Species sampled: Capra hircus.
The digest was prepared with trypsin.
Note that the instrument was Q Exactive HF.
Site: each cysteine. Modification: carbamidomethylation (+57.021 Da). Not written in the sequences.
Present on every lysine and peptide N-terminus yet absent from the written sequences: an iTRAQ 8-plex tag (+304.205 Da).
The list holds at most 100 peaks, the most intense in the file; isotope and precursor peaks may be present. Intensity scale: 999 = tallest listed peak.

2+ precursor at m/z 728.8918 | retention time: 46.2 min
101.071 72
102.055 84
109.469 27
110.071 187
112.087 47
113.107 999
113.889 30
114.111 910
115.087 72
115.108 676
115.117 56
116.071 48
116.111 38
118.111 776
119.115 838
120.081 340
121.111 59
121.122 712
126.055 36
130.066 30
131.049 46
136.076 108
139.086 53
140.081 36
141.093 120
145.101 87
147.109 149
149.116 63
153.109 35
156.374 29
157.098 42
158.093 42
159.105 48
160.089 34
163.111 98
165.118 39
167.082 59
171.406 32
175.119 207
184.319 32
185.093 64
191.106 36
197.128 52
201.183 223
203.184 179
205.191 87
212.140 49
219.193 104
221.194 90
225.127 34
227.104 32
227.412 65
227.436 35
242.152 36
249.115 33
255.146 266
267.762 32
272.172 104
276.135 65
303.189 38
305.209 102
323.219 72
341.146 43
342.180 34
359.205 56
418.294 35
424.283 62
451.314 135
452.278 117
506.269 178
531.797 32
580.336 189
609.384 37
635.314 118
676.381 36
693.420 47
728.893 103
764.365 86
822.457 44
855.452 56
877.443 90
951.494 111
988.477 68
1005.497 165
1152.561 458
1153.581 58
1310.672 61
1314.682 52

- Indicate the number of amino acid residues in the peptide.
  Peptide length = 9 residues.

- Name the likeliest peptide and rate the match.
  FQLEEFSPR [0.99]

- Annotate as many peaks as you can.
  113.107 tag reporter
114.111 tag reporter
119.115 tag reporter
118.111 tag reporter
121.122 tag reporter
115.108 tag reporter
255.146 y2-NH3
175.119 y1
580.336 b2
506.269 y4
1005.497 y8
635.314 y5
452.278 b1
951.494 b5
272.172 y2
728.893 precursor²⁺
305.209 tag ion
877.443 y7
764.365 y6
102.055 imm E
101.071 imm Q
988.477 y8-NH3
424.283 a1
121.111 tag reporter
359.205 y3
115.117 tag reporter
693.420 b3
112.087 imm R-NH3
822.457 b4
158.093 y1-NH3
116.111 tag reporter
342.180 y3-NH3

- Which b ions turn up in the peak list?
  b1, b2, b3, b4 and b5.

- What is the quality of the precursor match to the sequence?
  The error is +1.8 ppm, given a calculated m/z of 728.8905.

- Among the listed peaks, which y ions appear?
  y1, y2, y3, y4, y5, y6, y7 and y8.